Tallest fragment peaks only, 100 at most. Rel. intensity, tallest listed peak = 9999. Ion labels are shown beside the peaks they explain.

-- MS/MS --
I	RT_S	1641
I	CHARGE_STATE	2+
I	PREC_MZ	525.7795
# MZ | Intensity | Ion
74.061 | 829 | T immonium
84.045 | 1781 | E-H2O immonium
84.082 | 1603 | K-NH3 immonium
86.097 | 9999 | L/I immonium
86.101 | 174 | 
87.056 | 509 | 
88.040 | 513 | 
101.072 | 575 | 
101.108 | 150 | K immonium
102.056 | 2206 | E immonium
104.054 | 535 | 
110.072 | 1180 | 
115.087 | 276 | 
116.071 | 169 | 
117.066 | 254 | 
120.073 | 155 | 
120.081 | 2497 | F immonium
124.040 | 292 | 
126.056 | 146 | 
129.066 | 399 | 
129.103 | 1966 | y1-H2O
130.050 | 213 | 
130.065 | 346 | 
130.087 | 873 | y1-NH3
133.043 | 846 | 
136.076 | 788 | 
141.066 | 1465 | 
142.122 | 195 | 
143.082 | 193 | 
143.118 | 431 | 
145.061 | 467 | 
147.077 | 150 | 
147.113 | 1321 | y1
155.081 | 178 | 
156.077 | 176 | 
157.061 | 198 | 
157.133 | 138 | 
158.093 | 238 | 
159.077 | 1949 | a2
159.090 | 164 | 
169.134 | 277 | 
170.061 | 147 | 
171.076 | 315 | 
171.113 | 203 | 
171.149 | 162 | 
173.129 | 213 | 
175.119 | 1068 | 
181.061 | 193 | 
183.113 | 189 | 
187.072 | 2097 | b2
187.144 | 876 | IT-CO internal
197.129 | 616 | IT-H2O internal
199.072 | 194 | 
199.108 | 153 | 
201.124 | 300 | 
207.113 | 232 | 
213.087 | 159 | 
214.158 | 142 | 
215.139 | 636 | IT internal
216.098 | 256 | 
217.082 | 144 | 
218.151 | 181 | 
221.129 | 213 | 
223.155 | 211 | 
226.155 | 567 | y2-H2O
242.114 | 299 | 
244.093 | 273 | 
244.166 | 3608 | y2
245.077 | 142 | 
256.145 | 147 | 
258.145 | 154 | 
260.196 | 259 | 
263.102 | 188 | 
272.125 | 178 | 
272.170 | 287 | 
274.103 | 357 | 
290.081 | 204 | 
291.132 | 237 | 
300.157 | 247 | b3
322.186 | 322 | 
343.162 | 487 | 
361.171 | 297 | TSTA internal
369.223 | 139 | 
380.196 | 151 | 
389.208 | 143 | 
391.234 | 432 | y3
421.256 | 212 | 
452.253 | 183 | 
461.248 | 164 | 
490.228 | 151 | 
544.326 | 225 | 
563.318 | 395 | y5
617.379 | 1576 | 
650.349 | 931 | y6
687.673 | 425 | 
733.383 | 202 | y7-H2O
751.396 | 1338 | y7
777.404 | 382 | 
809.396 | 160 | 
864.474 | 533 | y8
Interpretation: GEITSTAFPK
Confidence: 99%
Modified residues: none
Formula: C47H75N11O16
Calculated mass: 1049.5393 Da
Backbone bonds with an ion: 7 of 9
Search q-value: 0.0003

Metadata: Proteins were proteolysed with trypsin. Precursor fragmentation: HCD.